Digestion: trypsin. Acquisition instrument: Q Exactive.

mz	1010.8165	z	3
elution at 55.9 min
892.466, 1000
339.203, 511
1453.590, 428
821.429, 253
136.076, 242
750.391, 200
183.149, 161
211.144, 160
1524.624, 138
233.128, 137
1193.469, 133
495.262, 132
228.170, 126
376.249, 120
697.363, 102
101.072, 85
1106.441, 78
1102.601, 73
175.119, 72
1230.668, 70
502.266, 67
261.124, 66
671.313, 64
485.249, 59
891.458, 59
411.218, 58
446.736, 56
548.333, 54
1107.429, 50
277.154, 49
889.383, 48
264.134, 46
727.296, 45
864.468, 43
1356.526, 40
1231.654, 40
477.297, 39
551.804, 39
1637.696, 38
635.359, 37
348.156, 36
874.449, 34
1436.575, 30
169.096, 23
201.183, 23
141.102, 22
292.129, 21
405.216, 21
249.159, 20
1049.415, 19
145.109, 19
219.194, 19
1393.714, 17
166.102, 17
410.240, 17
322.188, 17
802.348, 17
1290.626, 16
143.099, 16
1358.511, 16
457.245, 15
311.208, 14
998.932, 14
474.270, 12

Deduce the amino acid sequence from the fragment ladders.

The precursor is at m/z 1010.8165, its charge is 3+, and its neutral mass is 3029.428 Da.

Take water plus a proton (19.018) as the start and read the y series from the C-terminus:
y1 175.119: +156.101 = R
y2 322.188: +147.069 = F
y3 485.249: +163.061 = Y
y(n) 671.313: +186.064 = a mass that would fit W, or A + D, or E + G
y(n) 802.348: +131.035 = M
y(n) 889.383: +87.035 = S
y(n) 1049.415: +160.032 = C(+57.02)
y(n) 1106.441: +57.026 = G
y(n) 1193.469: +87.028 = S
y(n) 1356.526: +163.057 = Y
y(n) 1453.590: +97.064 = P
y(n) 1524.624: +71.034 = A
y(n) 1637.696: +113.072 = L/I
From the last y ion to the whole peptide (MH+): 1392.74 = residues left unassigned

Beginning at a proton (1.007), read the b ions from the N-terminus:
b1 376.249: +375.242 = A with the terminal +304.21
b2 477.297: +101.048 = T
b3 548.333: +71.036 = A
b4 635.359: +87.026 = S
b5 750.391: +115.032 = D
b6 821.429: +71.038 = A
b7 892.466: +71.037 = A
b9 1102.601: +210.135 = a mass that would fit L/I + P
b10 1230.668: +128.067 = Q
b11 1393.714: +163.046 = Y

Sequence with mass gaps: (+304.21)-ATASDAA[210.135 Da]QYLAPYSGC(+57.02)SM[186.064 Da]YFR. I and L are not distinguished.

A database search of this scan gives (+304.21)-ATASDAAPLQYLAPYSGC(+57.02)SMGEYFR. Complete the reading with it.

PL weighs 210.137, for the gap of 210.135.
GE weighs 186.064, for the gap of 186.064.
Calculated mass 3029.421 Da; observed 3029.428 Da.

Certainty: secure, 99%
Annotation: 892.466 = b7 | 339.203 = internal PLQ | 1453.590 = y12 | 821.429 = b6 | 136.076 = imm. Y | 750.391 = b5 | 183.149 = internal PL-CO | 211.144 = internal PL | 1524.624 = y13 | 233.128 = internal PY-CO | 1193.469 = y10 | 376.249 = b1 | 101.072 = imm. Q | 1106.441 = y9 | 1102.601 = b9 | 175.119 = y1 | 1230.668 = b10 | 502.266 = internal PLQY | 261.124 = internal PY | 671.313 = y5 | 485.249 = y3 | 548.333 = b3 | 277.154 = internal YL | 889.383 = y7 | 264.134 = internal QY-CO | 727.296 = y12++ | 864.468 = a7 | 1356.526 = y11 | 477.297 = b2 | 1637.696 = y14 | 635.359 = b4 | 348.156 = internal PYS | 874.449 = b7-H2O | 169.096 = internal AP | 141.102 = internal AP-CO | 292.129 = internal QY | 249.159 = internal YL-CO | 1049.415 = y8 | 1393.714 = b11 | 410.240 = internal APLQ | 322.188 = y2 | 802.348 = y6